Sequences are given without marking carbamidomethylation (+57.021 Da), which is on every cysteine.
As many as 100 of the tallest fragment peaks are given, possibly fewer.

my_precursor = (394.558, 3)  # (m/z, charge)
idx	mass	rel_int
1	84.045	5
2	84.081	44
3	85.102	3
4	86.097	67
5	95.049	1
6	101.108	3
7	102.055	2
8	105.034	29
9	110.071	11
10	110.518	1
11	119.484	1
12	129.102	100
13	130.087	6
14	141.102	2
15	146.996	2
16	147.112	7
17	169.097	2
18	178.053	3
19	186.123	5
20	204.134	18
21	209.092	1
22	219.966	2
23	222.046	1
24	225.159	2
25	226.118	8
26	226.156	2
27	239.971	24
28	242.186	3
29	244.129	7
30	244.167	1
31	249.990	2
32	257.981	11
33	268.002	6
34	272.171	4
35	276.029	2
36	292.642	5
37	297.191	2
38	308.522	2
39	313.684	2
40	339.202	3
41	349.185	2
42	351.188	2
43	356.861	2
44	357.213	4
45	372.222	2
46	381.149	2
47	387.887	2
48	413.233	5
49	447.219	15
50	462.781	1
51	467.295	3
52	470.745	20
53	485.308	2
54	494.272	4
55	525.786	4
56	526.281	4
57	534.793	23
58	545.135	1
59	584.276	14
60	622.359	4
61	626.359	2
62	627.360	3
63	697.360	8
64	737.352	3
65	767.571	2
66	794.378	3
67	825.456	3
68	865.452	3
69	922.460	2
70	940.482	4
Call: IKDKIHGGEGK
Match confidence: 99%
Modifications: none | Explained intensity: 74% | Bond coverage: 8 of 10 | Observed mass: 1180.652 Da | Residues the ladder does not order: G7-E9
Interpreted peaks: immonium E-18 at 84.045, immonium K-17 at 84.081, immonium L/I at 86.097, immonium K at 101.108, immonium E at 102.055, immonium H at 110.071, y1-18 at 129.102, y1-17 at 130.087, y1 at 147.112, y2-18 at 186.123, y2 at 204.134, b2-17 at 225.159, b2 at 242.186, int(KD) at 244.129, y6^2 at 292.642, b3-18 at 339.202, y7^2 at 349.185, y10^3 at 356.861, b3 at 357.213, int(KDK) at 372.222, int(HGGE) at 381.149, y8^2 at 413.233, y5 at 447.219, b4-18 at 467.295, y9^2 at 470.745, b4 at 485.308, int(DKIH) at 494.272, y10-18^2 at 525.786, y10-17^2 at 526.281, y10^2 at 534.793, y6 at 584.276, y7 at 697.360, y8 at 825.456, y9 at 940.482

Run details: Source organism: Arabidopsis thaliana. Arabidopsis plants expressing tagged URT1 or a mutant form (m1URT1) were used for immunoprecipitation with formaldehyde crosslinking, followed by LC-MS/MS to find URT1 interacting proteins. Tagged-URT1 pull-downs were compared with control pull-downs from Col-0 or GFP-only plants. Cleavage enzyme: trypsin.